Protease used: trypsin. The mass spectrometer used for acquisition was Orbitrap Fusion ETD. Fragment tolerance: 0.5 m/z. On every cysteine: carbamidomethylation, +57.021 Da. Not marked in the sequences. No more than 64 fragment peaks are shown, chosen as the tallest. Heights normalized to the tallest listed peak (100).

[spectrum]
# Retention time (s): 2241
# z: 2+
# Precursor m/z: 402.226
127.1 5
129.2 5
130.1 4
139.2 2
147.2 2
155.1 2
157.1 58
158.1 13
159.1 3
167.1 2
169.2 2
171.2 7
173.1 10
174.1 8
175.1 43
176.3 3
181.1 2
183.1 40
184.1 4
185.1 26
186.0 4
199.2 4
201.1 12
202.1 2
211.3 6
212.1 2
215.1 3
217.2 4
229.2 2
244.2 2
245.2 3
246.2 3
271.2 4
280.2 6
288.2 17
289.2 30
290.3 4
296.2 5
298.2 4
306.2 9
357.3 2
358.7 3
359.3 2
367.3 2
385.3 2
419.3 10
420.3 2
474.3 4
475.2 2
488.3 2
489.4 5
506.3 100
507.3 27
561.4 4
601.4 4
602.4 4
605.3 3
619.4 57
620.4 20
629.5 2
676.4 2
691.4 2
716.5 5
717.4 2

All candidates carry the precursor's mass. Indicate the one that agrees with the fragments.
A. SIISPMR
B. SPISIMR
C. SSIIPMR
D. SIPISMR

Choice B, SPISIMR. Compare the matched b and y ions: 7 for A, 11 for B, 6 for C and 8 for D.

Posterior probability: 99%
Identified fragments:
ion	m/z
a2+	157.1
y1+	175.1
b2+	185.1
b3-H2O+	280.2
y2-H2O+	288.2
y2-NH3+	289.2
b3+	298.2
y2+	306.2
a4+	357.3
b4+	385.3
y3+	419.3
y3+ iso1	420.3
y4-NH3+	489.4
y4+	506.3
y4+ iso1	507.3
y5-NH3+	602.4
y5+	619.4
y5+ iso1	620.4
y6+	716.5
y6+ iso1	717.4